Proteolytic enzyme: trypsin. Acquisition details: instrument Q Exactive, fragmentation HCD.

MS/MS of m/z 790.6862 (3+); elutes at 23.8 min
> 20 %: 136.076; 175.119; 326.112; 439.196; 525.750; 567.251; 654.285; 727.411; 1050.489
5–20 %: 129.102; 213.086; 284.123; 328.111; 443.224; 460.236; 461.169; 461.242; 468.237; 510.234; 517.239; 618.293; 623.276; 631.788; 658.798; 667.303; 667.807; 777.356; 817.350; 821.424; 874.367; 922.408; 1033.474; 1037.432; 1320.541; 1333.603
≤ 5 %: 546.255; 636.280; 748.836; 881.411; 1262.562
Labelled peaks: 175.119: y1+ +R | 326.112: y2+ +C(triox) | 439.196: y3+ +L | 510.234: y4+ +A | 567.251: y5+ +G | 654.285: y6+ +S | 817.350: y7+ +Y | 874.367: y8+ +G | 1037.432: y9+ +Y | 1320.541: y12+ +PDA | 821.424: b7+ | 468.237: b8++ +N | 1050.489: b9+ +D | 525.750: b9++ | 1262.562: b11+ +PD | 631.788: b11++ | 1333.603: b12+ +A | 667.303: b12++ | 748.836: b13++ +Y | 777.356: b14++ +G | 636.280: y6-H2O+ | 1033.474: b9-NH3+ | 517.239: b9-NH3++ | 623.276: b11-NH3++ | 658.798: b12-NH3++ | 213.086: internal DP | 284.123: internal PDA | 328.111: internal DPD | 136.076: imm(Y) | 667.807: b12++ iso1
Proposed sequence: KLENHAQNDPDAYGYSGALC(triox)R
Est. probability: 90%
Runners-up: n/a
Modified residues: trioxidation on C20
Elemental formula: C98H148N30O37S
Calculated monoisotopic mass: 2369.0342 Da
Error: +1.1 ppm
Intensity explained: 84%
Bonds covered: 13 of 20
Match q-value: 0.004